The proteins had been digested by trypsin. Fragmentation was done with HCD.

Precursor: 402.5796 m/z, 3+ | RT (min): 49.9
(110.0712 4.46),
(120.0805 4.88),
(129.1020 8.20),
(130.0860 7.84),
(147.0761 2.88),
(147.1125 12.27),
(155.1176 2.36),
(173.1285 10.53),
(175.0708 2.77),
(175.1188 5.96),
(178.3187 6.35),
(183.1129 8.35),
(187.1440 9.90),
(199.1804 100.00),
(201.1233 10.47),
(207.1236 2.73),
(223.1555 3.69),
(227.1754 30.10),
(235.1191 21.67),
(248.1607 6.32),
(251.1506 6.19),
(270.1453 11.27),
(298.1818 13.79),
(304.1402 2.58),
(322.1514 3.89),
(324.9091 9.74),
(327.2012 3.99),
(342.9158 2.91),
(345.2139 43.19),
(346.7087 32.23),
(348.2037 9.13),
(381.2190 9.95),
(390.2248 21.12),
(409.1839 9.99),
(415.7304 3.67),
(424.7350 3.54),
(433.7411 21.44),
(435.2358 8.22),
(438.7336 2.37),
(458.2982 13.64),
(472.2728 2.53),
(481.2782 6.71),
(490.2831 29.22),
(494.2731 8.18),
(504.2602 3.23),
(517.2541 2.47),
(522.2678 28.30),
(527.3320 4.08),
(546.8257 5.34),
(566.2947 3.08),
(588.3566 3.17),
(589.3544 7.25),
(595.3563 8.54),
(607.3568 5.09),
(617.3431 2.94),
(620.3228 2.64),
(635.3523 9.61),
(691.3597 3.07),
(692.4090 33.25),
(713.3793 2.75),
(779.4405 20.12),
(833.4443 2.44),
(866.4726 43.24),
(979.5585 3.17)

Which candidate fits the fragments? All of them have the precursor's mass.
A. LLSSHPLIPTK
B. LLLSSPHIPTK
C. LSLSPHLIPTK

Candidate B. Matches among the b and y ions: 9 for A, 16 for B and 7 for C.

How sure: very high, 99%
Assigned peaks:
ion	m/z
imm H	110.0712
y1-H2O	129.1020
y1-NH3	130.0860
internal SS-CO	147.0761
y1	147.1125
internal LS-CO	173.1285
internal SS	175.0708
internal LS-H2O	183.1129
a2	199.1804
internal LS	201.1233
internal PH-CO	207.1236
internal HI-CO	223.1555
b2	227.1754
internal PH	235.1191
y2	248.1607
internal HI	251.1506
y5++	298.1818
internal SPH-H2O	304.1402
internal SPH	322.1514
y3-H2O	327.2012
y3	345.2139
y6++	346.7087
internal PHI	348.2037
y7-H2O++	381.2190
y7++	390.2248
internal SSPH	409.1839
y8-H2O++	424.7350
y8++	433.7411
internal SPHI	435.2358
y4	458.2982
y9-H2O++	481.2782
y9++	490.2831
y10++	546.8257
y5	595.3563
y6	692.4090
y7	779.4405
y8	866.4726
y9	979.5585